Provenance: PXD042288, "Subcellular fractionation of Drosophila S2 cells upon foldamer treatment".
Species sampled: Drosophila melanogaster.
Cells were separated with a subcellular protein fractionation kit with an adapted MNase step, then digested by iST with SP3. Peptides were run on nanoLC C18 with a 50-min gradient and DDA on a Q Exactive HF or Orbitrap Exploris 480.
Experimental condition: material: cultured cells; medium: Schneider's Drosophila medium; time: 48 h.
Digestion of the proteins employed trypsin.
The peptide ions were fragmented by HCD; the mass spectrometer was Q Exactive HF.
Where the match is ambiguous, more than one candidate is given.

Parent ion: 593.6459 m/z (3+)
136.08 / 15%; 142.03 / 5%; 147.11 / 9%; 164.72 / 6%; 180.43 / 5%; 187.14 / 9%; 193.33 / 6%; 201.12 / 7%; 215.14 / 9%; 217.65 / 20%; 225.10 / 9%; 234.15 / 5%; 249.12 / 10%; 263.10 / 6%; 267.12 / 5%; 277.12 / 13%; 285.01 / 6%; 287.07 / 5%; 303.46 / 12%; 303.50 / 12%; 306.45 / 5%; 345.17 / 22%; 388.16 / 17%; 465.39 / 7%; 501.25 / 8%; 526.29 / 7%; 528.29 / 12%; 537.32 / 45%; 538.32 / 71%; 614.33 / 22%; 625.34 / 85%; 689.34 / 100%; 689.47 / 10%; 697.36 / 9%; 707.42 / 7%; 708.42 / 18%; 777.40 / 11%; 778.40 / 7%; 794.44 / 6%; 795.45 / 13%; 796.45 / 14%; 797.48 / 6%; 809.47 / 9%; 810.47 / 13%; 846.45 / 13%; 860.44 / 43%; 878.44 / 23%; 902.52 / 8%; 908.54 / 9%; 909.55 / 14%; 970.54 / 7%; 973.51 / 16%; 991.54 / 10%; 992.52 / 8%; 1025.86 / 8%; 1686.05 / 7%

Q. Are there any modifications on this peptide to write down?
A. Yes, it carries oxidation on M12.

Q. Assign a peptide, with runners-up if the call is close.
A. SHYLLYTLVPAM[Oxidation]QAR (0.99)

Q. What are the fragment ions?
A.
y6	689.34
y6++	345.17
y14++	846.45
b2	225.10
b3	388.16
b4	501.25
b5	614.33
b7	878.44
b8	991.54
y5-CH4SO	528.29
y6-CH4SO	625.34
b7-H2O	860.44
b8-H2O	973.51
Imm-Y	136.08